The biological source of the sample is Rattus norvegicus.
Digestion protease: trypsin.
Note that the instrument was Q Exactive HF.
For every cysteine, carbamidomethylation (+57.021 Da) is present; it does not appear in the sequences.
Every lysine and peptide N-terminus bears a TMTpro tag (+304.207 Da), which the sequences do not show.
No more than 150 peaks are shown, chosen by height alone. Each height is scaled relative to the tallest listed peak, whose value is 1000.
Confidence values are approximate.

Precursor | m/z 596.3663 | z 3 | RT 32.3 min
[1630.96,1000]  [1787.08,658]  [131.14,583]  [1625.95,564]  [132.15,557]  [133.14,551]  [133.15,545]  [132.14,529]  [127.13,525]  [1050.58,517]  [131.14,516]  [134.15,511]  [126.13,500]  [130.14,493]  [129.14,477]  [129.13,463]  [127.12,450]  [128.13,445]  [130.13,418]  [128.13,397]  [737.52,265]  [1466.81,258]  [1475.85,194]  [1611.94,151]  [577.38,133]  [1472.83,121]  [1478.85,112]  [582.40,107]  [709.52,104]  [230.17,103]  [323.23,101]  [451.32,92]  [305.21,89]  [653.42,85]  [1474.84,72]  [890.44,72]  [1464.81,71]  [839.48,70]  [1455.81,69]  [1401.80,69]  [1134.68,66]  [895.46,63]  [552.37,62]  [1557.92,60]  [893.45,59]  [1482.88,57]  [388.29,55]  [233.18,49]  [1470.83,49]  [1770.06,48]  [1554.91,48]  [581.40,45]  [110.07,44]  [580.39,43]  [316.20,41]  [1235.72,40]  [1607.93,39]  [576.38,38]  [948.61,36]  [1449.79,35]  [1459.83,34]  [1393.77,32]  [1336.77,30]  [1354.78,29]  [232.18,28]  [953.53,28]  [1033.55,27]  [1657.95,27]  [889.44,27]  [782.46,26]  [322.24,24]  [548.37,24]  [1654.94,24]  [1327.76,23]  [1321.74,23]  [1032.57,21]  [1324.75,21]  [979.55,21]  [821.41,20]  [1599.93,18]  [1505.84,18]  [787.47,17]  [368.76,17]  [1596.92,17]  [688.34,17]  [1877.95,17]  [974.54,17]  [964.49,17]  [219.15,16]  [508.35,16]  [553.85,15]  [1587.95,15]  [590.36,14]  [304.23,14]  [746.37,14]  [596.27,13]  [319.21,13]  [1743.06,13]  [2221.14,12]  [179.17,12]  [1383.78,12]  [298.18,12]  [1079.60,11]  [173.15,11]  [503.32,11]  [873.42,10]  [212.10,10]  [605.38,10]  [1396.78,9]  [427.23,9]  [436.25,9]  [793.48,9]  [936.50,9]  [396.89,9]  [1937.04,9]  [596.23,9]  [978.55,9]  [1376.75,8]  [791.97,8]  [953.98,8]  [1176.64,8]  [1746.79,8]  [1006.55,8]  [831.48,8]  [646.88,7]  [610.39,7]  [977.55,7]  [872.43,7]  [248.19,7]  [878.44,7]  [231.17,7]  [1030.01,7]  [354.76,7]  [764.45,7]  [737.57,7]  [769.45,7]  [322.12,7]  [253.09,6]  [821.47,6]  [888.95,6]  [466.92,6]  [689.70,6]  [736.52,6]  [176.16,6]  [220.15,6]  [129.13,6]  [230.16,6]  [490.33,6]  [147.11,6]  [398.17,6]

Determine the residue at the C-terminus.
Lysine, written K.

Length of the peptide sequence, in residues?
It contains 8 residues.

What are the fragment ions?
451.32 is y1 +K; 552.37 is y2 +T; 653.42 is y3 +T; 782.46 is y4 +E; 839.48 is y5 +G; 953.53 is y6 +N; 1050.58 is y7 +P; 737.52 is b1 +K; 948.61 is b3 +PN; 503.32 is b4++ +G; 1134.68 is b5 +E; 1235.72 is b6 +T; 1336.77 is b7 +T; 764.45 is y4-H2O; 821.47 is y5-H2O; 936.50 is y6-NH3; 1032.57 is y7-H2O; 1033.55 is y7-NH3; 709.52 is a1; 590.36 is p-H2O+++; 1787.08 is p; 398.17 is int(PNGE); 305.21 is intact tag; 126.13 is reporter; 127.12 is reporter; 127.13 is reporter; 128.13 is reporter; 128.13 is reporter; 129.13 is reporter; 129.13 is reporter; 129.14 is reporter; 130.13 is reporter; 130.14 is reporter; 131.14 is reporter; 131.14 is reporter; 132.14 is reporter; 132.15 is reporter; 133.14 is reporter; 133.15 is reporter; 134.15 is reporter

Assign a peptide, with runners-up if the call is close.
KPNGETTK - 99%

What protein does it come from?
Sodium/calcium exchanger 1 (Slc8a1, Q01728), residues 114 to 121.

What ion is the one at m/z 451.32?
m/z 451.32 is due to y1, that is, the last residue (K), charge 1+.

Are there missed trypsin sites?
None were missed.

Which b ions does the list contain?
b1, b3, b4, b5, b6 and b7.